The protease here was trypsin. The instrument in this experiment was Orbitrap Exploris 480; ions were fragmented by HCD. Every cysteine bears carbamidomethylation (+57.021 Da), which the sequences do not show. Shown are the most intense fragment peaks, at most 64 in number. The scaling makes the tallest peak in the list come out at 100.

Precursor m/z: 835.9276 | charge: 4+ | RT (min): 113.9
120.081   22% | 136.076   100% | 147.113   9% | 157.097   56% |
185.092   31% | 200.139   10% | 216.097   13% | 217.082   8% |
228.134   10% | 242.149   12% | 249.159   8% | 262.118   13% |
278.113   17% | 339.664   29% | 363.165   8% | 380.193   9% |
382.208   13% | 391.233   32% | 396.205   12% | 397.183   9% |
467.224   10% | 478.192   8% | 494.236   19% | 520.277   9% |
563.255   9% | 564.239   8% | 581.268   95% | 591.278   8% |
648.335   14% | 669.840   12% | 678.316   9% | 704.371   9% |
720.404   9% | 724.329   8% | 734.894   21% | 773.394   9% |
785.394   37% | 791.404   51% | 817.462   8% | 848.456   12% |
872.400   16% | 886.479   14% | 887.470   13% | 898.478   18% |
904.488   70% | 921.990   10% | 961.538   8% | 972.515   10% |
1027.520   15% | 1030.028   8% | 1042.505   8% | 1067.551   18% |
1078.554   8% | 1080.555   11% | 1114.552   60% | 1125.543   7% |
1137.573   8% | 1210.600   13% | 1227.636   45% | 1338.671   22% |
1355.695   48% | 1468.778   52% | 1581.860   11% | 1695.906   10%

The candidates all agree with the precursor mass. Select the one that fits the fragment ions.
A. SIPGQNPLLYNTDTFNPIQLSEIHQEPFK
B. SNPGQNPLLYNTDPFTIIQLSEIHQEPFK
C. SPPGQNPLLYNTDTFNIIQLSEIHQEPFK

The answer is C, SPPGQNPLLYNTDTFNIIQLSEIHQEPFK.

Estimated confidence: very strong, 98%
Fragment assignments:
147.113 → y1
391.233 → y3
520.277 → y4
648.335 → y5
785.394 → y6
898.478 → y7
1027.520 → y8
1114.552 → y9
1227.636 → y10
1355.695 → y11
1468.778 → y12
734.894 → y12^2
1581.860 → y13
1695.906 → y14
848.456 → y14^2
921.990 → y15^2
972.515 → y16^2
1030.028 → y17^2
1080.555 → y18^2
1137.573 → y19^2
185.092 → b2
467.224 → b5
581.268 → b6
678.316 → b7
791.404 → b8
904.488 → b9
1067.551 → b10
1210.600 → y10-NH3
1338.671 → y11-NH3
669.840 → y11-NH3^2
563.255 → b6-H2O
564.239 → b6-NH3
773.394 → b8-H2O
886.479 → b9-H2O
887.470 → b9-NH3
157.097 → a2
200.139 → internal-NI-CO
216.097 → internal-NT
217.082 → internal-TD
228.134 → internal-NI
242.149 → internal-IQ
262.118 → internal-FN
278.113 → internal-YN
363.165 → internal-TFN
380.193 → internal-EIH
397.183 → internal-PGQN
478.192 → internal-DTFN
494.236 → internal-PPGQN
120.081 → imm(F)
136.076 → imm(Y)